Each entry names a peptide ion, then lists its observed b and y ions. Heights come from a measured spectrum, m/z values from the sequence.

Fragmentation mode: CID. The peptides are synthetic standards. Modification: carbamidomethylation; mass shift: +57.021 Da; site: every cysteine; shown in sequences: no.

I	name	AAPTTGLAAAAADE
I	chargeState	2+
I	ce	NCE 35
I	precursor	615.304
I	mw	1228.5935
Mass|int|ion
240.134|34|b3
263.087|289|y2
334.124|227|y3
341.182|67|b4
405.162|580|y4
442.230|70|b5
476.199|527|y5
499.251|54|b6
547.236|579|y6
618.273|4|y7
683.372|641|b8
731.357|80|y8
754.409|657|b9
788.378|179|y9
825.446|1000|b10
889.426|209|y10
896.484|451|b11
967.521|372|b12
990.474|3|y11
1082.548|165|b13
1087.527|23|y12
1158.564|1|y13

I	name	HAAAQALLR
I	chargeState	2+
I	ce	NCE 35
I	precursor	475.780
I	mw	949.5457
Mass|int|ion
175.119|131|y1
176.092|11|b4²⁺
209.103|532|b2
240.122|5|b5²⁺
280.140|75|b3
288.203|30|y2
332.182|10|b7²⁺
336.214|6|y6²⁺
351.178|71|b4
401.287|33|y3
407.251|10|y8²⁺
472.324|9|y4
479.236|3|b5
550.273|28|b6
600.383|109|y5
663.357|45|b7
671.420|318|y6
742.457|1000|y7
776.441|57|b8
813.494|376|y8

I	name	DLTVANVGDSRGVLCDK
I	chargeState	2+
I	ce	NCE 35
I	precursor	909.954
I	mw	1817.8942
Mass|int|ion
262.140|10|y2
330.166|41|b3
422.170|117|y3
429.234|23|b4
467.742|23|y8²⁺
500.271|49|b5
525.256|10|y9²⁺
535.254|160|y4
553.767|18|y10²⁺
593.297|5|b12²⁺
603.301|11|y11²⁺
614.314|44|b6
634.323|21|y5
642.831|9|b13²⁺
660.322|90|y12²⁺
691.344|94|y6
695.841|186|y13²⁺
699.373|12|b14²⁺
713.383|161|b7
745.375|194|y14²⁺
770.404|34|b8
779.388|25|b15²⁺
795.899|199|y15²⁺
836.902|32|b16²⁺
847.445|54|y7
852.441|638|y16²⁺
885.431|80|b9
934.477|1000|y8
972.463|6|b10
1049.504|83|y9
1106.526|583|y10
1128.564|72|b11
1185.586|22|b12
1205.594|180|y11
1284.654|215|b13
1319.637|255|y12
1390.674|261|y13
1397.738|193|b14
1489.743|37|y14
1557.769|64|b15
1590.790|11|y15
1672.796|109|b16

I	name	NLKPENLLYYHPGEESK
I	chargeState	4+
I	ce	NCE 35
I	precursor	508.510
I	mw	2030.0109
Mass|int|ion
147.113|1|y1
227.145|8|b4²⁺
228.134|43|b2
234.145|24|y2
275.129|1|y5²⁺
291.666|4|b5²⁺
323.656|15|y6²⁺
348.687|36|b6²⁺
356.229|12|b3
363.187|6|y3
370.501|31|y9³⁺
392.185|26|y7²⁺
405.229|200|b7²⁺
408.196|116|y10³⁺
445.891|39|y11³⁺
453.282|78|b4
461.771|167|b8²⁺
473.717|138|y8²⁺
483.905|24|y12³⁺
492.230|10|y4
543.303|38|b9²⁺
549.251|5|y5
555.249|1000|y9²⁺
556.951|9|b14³⁺
559.270|54|y14³⁺
582.325|23|b5
599.965|9|b15³⁺
601.969|519|y15³⁺
611.791|811|y10²⁺
624.835|6|b10²⁺
628.976|21|b16³⁺
646.304|30|y6
668.333|76|y11²⁺
693.364|8|b11²⁺
696.367|145|b6
725.354|15|y12²⁺
741.891|1|b12²⁺
770.401|2|b13²⁺
783.363|6|y7
809.452|133|b7
899.444|1|b15²⁺
902.449|2|y15²⁺
922.536|15|b8
946.427|4|y8
958.991|1|y16²⁺
1109.490|1|y9

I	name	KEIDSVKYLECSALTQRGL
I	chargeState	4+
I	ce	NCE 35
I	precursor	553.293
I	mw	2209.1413
Mass|int|ion
173.116|3|y3²⁺
186.118|1|b3²⁺
189.123|10|y2
237.145|5|y4²⁺
258.145|3|b2
267.489|1|b7³⁺
287.148|1|b5²⁺
287.669|76|y5²⁺
321.843|4|b8³⁺
336.682|10|b6²⁺
344.211|113|y6²⁺
345.224|69|y3
359.538|8|b9³⁺
371.229|93|b3
379.730|20|y7²⁺
402.552|27|b10³⁺
423.246|28|y8²⁺
455.895|44|b11³⁺
473.283|183|y4
482.261|20|b8²⁺
484.906|36|b12³⁺
486.256|39|b4
503.261|575|y9²⁺
508.585|66|b13³⁺
513.605|20|y13³⁺
538.803|63|b9²⁺
573.288|12|b5
574.331|464|y5
575.638|138|y15³⁺
579.962|285|b15³⁺
603.324|91|b10²⁺
613.980|14|y16³⁺
622.649|17|b16³⁺
624.324|5|y11²⁺
651.675|14|y17³⁺
672.356|78|b6
674.682|66|b17³⁺
683.340|149|b11²⁺
687.415|208|y6
693.690|165|b18³⁺
694.689|167|y18³⁺
705.856|6|y12²⁺
726.856|166|b12²⁺
758.452|22|y7
762.374|1000|b13²⁺
800.451|19|b7
818.916|206|b14²⁺
819.438|206|y14²⁺
845.484|18|y8
869.440|17|b15²⁺
920.467|2|y16²⁺
933.469|1|b16²⁺
963.515|1|b8
1005.515|1|y9
1076.599|1|b9
1205.641|1|b10

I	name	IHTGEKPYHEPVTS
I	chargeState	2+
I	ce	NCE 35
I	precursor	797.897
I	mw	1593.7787
Mass|int|ion
251.150|144|b2
306.166|28|y3
352.198|109|b3
382.208|2|b7²⁺
403.219|344|y4
409.219|35|b4
465.222|43|y8²⁺
529.269|25|y9²⁺
532.261|107|y5
532.270|107|b9²⁺
538.262|176|b5
593.791|35|y10²⁺
596.791|113|b10²⁺
622.301|29|y11²⁺
645.317|77|b11²⁺
666.357|235|b6
669.320|148|y6
672.825|152|y12²⁺
694.852|906|b12²⁺
741.355|384|y13²⁺
745.375|759|b13²⁺
763.410|88|b7
832.384|27|y7
926.473|109|b8
929.436|317|y8
1057.531|123|y9
1063.532|287|b9
1186.574|27|y10
1192.575|1000|b10
1243.595|222|y11
1289.627|3|b11
1344.643|465|y12
1388.696|10|b12

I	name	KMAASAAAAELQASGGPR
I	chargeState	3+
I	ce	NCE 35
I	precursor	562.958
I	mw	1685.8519
Mass|int|ion
175.119|27|y1
237.127|5|y5²⁺
245.128|10|b5²⁺
260.143|10|b2
272.172|199|y2
316.165|10|b7²⁺
329.193|453|y3
331.180|24|b3
336.675|105|y7²⁺
351.684|30|b8²⁺
386.215|964|y4
387.202|257|b9²⁺
393.217|149|y8²⁺
402.217|66|b4
451.724|286|b10²⁺
457.738|68|y9²⁺
473.247|1000|y5
489.249|33|b5
493.257|58|y10²⁺
508.266|458|b11²⁺
528.775|111|y11²⁺
544.284|861|y6
564.294|4|y12²⁺
572.295|248|b12²⁺
599.812|62|y13²⁺
607.814|742|b13²⁺
631.323|89|b7
643.328|100|y14²⁺
651.330|796|b14²⁺
672.342|602|y7
678.847|18|y15²⁺
679.840|343|b15²⁺
702.360|117|b8
708.351|299|b16²⁺
714.365|33|y16²⁺
756.877|20|b17²⁺
773.397|104|b9
779.886|26|y17²⁺
785.426|159|y8
902.440|318|b10
914.469|62|y9
985.506|22|y10
1015.524|100|b11
1056.543|7|y11
1143.583|10|b12
1198.617|2|y13
1214.620|2|b13
1285.650|2|y14